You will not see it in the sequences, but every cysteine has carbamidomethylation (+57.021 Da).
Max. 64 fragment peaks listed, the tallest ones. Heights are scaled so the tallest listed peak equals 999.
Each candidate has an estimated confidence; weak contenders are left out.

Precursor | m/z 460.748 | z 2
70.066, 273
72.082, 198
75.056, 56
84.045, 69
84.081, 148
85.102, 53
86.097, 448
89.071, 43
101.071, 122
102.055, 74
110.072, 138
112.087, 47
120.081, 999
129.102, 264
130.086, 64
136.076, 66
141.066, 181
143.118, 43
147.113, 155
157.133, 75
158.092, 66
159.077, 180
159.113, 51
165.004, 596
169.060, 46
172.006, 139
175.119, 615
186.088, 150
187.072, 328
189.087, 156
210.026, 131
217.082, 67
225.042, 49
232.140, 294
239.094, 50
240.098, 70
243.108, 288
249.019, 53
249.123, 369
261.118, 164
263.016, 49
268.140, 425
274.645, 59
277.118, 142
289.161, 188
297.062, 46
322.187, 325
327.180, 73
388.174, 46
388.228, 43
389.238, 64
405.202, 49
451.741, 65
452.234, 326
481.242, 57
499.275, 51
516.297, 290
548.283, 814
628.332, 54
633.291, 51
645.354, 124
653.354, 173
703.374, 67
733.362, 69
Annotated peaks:
y1 +R: 175.119
y4 +PML: 516.297
y5 +H: 653.354
y5(2+): 327.180
b2 +[Gln->pyro-Glu]-QR: 268.140
b3 +H: 405.202
b5 +PM: 633.291
y1-NH3: 158.092
b3-NH3: 388.174
a1: 84.045
precursor-H2O(2+): 451.741
precursor-NH3(2+): 452.234
imm(P): 70.066
imm(L/I): 86.097
imm(Q): 101.071
imm(H): 110.072
imm(R-NH3): 112.087
Suggested sequence: [Gln->pyro-Glu]-QRHPMLR (prob. 95%)
Mods: cyclisation to pyroglutamate on the N-terminus
Formula: C39H65N15O9S
Calculated mass: 919.4810 Da
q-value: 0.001
Observed mass: 919.481 Da
Residues whose order the peaks leave open: Q1-R2, P4-M5

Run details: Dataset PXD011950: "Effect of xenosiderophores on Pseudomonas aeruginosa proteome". Sampled organism(s): Pseudomonas aeruginosa PAO1. The sample: strain: PAO1; material: cell lysate; medium: iron-starvation medium. The sample was digested using trypsin. Instrument | Q Exactive.